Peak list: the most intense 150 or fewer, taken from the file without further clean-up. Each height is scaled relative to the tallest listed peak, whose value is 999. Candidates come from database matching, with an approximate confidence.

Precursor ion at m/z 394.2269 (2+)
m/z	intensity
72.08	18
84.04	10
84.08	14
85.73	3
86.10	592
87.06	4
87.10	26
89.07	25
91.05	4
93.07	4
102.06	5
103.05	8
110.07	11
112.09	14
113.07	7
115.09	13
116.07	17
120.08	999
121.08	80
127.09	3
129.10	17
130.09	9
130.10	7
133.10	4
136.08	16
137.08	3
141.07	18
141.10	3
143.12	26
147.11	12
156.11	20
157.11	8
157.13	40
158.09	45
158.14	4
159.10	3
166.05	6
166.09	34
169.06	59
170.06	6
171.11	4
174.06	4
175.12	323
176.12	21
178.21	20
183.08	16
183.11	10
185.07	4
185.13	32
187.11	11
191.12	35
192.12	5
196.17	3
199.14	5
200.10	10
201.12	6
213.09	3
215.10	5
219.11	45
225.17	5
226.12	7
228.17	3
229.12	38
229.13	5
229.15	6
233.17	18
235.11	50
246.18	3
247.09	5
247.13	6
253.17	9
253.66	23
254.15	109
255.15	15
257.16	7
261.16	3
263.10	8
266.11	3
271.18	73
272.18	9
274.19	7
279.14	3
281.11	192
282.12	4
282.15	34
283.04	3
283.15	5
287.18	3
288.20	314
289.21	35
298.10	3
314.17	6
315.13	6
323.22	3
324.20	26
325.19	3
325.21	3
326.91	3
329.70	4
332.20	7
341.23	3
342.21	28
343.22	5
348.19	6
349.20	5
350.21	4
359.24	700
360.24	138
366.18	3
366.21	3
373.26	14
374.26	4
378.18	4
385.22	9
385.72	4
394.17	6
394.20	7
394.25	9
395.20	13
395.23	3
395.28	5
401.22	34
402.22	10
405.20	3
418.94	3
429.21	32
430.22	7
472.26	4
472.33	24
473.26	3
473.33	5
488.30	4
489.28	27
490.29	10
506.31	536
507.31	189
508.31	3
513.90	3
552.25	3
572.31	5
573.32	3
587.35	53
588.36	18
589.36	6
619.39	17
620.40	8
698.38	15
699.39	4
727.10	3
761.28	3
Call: (-18.01)-EGIFALR - 0.99
Molecular formula: C37H58N10O9 | Mass error: +0.5 ppm | Explained intensity: 82% | Bond coverage: 5 of 6 | Observed mass: 786.439 Da | Stretches of unproven order: E1-G2
Annotated peaks:
175.12 y1
288.20 y2
359.24 y3
506.31 y4
253.66 y4(2+)
619.39 y5
169.06 b2
282.15 b3
429.21 b4
157.11 y1-18
158.09 y1-17
271.18 y2-17
341.23 y3-18
342.21 y3-17
488.30 y4-18
489.28 y4-17
84.04 a1
141.07 a2
254.15 a3
401.22 a4
385.22 parent-18(2+)
143.12 GI-28 internal
157.13 AL-28 internal
171.11 GI internal
185.13 AL internal
191.12 FA-28 internal
219.11 FA internal
233.17 IF-28 internal
261.16 IF internal
332.20 IFA internal
86.10 Imm-L/I
102.06 Imm-E
112.09 Imm-R-17
120.08 Imm-F
87.10 Imm-L/I M+1
121.08 Imm-F M+1
158.14 AL-28 internal M+1
159.10 y1-17 M+1
170.06 b2 M+1
176.12 y1 M+1
192.12 FA-28 internal M+1
255.15 a3 M+1
272.18 y2-17 M+1
283.15 b3 M+1
289.21 y2 M+1
343.22 y3-17 M+1
360.24 y3 M+1
385.72 parent-18(2+) M+1
402.22 a4 M+1
430.22 b4 M+1
490.29 y4-17 M+1
507.31 y4 M+1
508.31 y4 M+2
620.40 y5 M+1

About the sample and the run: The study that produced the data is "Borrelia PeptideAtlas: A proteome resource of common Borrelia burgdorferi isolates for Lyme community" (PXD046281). The sample was obtained from Borreliella burgdorferi. The sample: run type: fraction series; strain: B31-5A4; extract: total proteome, high pH reversed-phase fractionation; fraction: fraction 4.